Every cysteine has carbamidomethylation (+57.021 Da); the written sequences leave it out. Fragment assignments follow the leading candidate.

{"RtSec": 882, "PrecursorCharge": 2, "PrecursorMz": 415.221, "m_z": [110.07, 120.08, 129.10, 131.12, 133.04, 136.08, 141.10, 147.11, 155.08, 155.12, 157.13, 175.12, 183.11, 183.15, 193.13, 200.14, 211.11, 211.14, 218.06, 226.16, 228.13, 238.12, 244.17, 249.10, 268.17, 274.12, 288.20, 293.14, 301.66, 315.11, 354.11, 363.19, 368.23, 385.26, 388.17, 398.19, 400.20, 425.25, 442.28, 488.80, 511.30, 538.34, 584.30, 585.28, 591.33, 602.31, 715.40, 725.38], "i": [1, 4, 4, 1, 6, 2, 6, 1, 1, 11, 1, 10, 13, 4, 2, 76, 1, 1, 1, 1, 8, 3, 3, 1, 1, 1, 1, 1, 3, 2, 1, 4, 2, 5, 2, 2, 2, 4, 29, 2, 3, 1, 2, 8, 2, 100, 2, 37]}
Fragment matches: 175.12 y1, 288.20 y2, 385.26 y3, 442.28 y4, 602.31 y5, 301.66 y5(2+), 715.40 y6, 228.13 b2, 388.17 b3, 368.23 y3-NH3, 425.25 y4-NH3, 585.28 y5-NH3, 293.14 y5-NH3(2+), 211.11 b2-NH3, 200.14 a2, 155.08 int GP, 183.15 int PL-CO, 211.14 int PL, 218.06 int CG, 268.17 int GPL, 274.12 int IC, 315.11 int CGP, 133.04 imm. C(cam)
ID: NICGPLR, 99%
Modifications: only the fixed ones | Molecular formula: C34H60N12O10S | Bond coverage: 6 of 6 | Source protein: Phospholipid scramblase (plscr3a, A2BEN3) | Location: 68-74 | Observed mass: 828.427 Da

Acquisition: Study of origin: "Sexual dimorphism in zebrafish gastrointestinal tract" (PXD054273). The sample material stems from Danio rerio. The sample: material: gastrointestinal tract. Proteolytic enzyme: trypsin. Fragmentation was carried out by HCD, with Q Exactive HF as the instrument.